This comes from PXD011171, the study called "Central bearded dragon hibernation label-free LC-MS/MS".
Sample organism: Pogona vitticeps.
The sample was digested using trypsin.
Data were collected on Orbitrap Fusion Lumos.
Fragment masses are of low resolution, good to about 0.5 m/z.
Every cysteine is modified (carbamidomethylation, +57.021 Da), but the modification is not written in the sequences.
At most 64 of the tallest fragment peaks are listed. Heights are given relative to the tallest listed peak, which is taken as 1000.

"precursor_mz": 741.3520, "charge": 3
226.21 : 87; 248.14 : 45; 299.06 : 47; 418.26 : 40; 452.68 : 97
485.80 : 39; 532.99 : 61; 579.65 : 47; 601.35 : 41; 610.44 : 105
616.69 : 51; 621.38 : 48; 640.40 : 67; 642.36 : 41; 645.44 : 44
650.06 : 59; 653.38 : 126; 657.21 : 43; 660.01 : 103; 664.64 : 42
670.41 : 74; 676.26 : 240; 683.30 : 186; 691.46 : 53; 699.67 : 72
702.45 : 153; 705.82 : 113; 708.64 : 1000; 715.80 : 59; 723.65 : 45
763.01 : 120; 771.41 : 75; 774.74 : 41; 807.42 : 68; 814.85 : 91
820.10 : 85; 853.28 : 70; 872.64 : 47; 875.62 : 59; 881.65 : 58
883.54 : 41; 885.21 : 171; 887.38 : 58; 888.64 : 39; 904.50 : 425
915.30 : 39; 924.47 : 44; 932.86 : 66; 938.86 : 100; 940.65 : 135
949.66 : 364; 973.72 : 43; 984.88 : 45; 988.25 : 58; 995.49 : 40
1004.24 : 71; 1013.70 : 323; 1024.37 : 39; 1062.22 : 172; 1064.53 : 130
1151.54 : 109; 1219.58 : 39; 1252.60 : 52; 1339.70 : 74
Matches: {"VPKEEDGKSTSCPTCQGLTK": "99%"}
Bond coverage: 13 of 19
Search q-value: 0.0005
Organism: Pogona vitticeps
Observed mass: 2221.034 Da
Fragment ions: y(2) = 248.14, y(4) = 418.26, y(8)²⁺ = 452.68, b(9)²⁺ = 485.80, y(9)²⁺ = 532.99, b(12)²⁺ = 660.01, y(18)³⁺ = 676.26, b(13)²⁺ or y(19)³⁺ = 708.64, y(14)²⁺ = 763.01, y(7) = 807.42, b(8) = 883.54, y(16)²⁺ = 885.21, y(8) = 904.50, y(17)-H2O²⁺ = 940.65, y(17)²⁺ = 949.66, b(18)²⁺ = 988.25, y(18)²⁺ = 1013.70, y(19)²⁺ = 1062.22, y(9) = 1064.53, y(10) = 1151.54, y(11) = 1252.60, y(12) = 1339.70